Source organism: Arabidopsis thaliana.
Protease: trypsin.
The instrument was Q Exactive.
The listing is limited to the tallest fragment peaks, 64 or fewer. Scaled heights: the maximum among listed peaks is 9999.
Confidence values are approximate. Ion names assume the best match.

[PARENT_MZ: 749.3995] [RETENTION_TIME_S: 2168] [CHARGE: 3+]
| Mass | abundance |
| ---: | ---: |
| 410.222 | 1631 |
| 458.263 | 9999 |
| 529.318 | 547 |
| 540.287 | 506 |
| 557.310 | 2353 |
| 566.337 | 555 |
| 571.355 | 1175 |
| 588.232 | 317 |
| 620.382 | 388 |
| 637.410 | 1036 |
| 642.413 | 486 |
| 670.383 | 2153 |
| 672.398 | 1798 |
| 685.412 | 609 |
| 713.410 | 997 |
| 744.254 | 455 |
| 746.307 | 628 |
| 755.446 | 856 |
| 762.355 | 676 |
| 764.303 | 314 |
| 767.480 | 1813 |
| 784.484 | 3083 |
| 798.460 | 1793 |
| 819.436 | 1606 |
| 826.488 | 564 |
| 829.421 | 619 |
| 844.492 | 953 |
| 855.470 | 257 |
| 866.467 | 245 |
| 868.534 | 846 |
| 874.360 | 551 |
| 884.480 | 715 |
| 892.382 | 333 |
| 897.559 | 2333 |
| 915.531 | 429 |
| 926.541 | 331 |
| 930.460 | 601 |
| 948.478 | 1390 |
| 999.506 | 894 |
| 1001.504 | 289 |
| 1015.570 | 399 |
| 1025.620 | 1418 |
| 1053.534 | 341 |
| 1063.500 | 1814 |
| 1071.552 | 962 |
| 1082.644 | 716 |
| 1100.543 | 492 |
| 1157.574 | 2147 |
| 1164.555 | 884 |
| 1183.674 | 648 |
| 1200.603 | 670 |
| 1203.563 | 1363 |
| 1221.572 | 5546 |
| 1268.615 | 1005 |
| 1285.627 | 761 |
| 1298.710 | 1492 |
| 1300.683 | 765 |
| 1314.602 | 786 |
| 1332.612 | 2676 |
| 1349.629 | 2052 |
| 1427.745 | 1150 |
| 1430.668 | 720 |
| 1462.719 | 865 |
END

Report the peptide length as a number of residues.
Residues: 20.

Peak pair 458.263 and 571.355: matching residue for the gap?
The interval measures 113.092 and matches leucine or isoleucine (L/I), residue mass 113.084.

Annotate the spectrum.
410.22 y7++ | 458.26 y4+ | 557.31 internal-PALQF | 571.36 y5+ | 620.38 b6-NH3+ | 637.41 b6+ | 672.40 y6+ | 784.48 b7+ | 819.44 y7+ | 829.42 b15-H2O++ | 884.48 y8-CH4SO+ | 897.56 b8+ | 930.46 y8-H2O+ | 948.48 y8+ | 999.51 y9-CH4SO+ | 1001.50 y18-NH3++ | 1025.62 b9+ | 1063.50 y9+ | 1082.64 b10+ | 1157.57 y11-CH4SO+ | 1164.56 y10+ | 1183.67 b11+ | 1203.56 y11-H2O+ | 1221.57 y11+ | 1298.71 b12+ | 1332.61 y12-NH3+ | 1349.63 y12+ | 1427.75 b13+ | 1462.72 y13+

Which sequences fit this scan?
VKPALQFIQGTDEM[+15.9949]TIPDVK [0.99]